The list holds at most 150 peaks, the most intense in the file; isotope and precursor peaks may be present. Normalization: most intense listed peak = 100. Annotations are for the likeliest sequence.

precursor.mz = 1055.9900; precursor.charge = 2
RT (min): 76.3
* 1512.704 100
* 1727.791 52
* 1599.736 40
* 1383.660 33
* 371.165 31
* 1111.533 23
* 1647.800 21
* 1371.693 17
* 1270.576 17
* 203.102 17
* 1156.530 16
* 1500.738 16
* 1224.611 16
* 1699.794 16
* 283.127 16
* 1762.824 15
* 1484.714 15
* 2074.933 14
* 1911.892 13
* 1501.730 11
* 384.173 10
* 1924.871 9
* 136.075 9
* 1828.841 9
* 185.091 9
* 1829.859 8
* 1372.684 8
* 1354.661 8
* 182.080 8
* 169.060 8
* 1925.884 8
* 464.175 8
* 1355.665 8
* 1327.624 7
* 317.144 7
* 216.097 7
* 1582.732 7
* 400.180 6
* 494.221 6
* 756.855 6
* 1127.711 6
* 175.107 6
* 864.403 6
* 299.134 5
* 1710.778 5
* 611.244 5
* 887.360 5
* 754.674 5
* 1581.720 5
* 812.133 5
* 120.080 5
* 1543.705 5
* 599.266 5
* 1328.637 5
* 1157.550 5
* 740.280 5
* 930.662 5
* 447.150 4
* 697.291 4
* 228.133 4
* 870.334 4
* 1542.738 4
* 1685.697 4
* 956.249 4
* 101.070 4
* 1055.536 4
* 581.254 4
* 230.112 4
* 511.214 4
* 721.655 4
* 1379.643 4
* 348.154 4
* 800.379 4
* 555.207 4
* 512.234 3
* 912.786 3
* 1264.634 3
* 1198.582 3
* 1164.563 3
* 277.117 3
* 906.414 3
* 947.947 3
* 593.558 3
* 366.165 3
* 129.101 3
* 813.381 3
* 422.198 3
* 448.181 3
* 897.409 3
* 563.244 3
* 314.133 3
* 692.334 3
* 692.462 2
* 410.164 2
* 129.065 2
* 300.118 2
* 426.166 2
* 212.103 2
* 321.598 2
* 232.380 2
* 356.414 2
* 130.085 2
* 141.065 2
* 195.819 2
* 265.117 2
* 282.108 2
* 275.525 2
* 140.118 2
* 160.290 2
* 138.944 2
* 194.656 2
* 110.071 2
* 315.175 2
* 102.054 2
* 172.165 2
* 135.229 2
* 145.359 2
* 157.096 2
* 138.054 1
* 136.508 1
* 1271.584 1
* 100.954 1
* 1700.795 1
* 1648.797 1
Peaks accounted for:
182.080 → y_1 +Y
283.127 → y_2 +T
384.173 → y_3 +T
512.234 → y_4 +Q
599.266 → y_5 +S
1111.533 → y_9
1224.611 → y_10 +L
1371.693 → y_11 +F
1500.738 → y_12 +E
1647.800 → y_13 +F
1762.824 → y_14 +D
464.175 → b_4
611.244 → b_5 +F
740.280 → b_6 +E
887.360 → b_7 +F
1156.530 → b_9 +LR
1270.576 → b_10 +N
1383.660 → b_11 +L
692.334 → b_11++
1512.704 → b_12 +E
756.855 → b_12++
1599.736 → b_13 +S
800.379 → b_13++
1727.791 → b_14 +Q
864.403 → b_14++
1828.841 → b_15 +T
265.117 → y_2-H2O
366.165 → y_3-H2O
494.221 → y_4-H2O
581.254 → y_5-H2O
1354.661 → y_11-NH3
169.060 → b_2-NH3
447.150 → b_4-NH3
870.334 → b_7-NH3
1581.720 → b_13-H2O
1710.778 → b_14-NH3
906.414 → b_15-NH3++
1911.892 → b_16-H2O
1355.665 → a_11
1484.714 → a_12
1699.794 → a_14
175.107 → internal TT-CO
185.091 → internal TT-H2O
203.102 → internal TT
212.103 → internal QT-H2O
216.097 → internal SQ
228.133 → internal NL
230.112 → internal QT
277.117 → internal FE
299.134 → internal SQT-H2O
317.144 → internal SQT
426.166 → internal YDF
555.207 → internal YDFE
101.070 → imm Q
102.054 → imm E
120.080 → imm F
136.075 → imm Y
1271.584 → b_10 M+1
1501.730 → y_12 M+1
1582.732 → b_13-H2O M+1
1648.797 → y_13 M+1
1700.795 → a_14 M+1
1829.859 → b_15 M+1
Ranked matches: {"GQYDFEFLRNLESQTTY": "secure, 99%"}
Calculated mass: 2109.9643 Da; Mass error: +0.5 ppm; Cleavages seen: 14 of 16; Protein match: Interleukin-10 receptor subunit beta (IL10RB, A0A3Q1M9F4); Protein positions: 282-298; Taxon: Bos taurus; Observed mass: 2109.965 Da

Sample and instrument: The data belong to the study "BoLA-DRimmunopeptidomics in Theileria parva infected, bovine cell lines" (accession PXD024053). The sample originates from Bos taurus. Which protease was used? None; the peptides were measured undigested.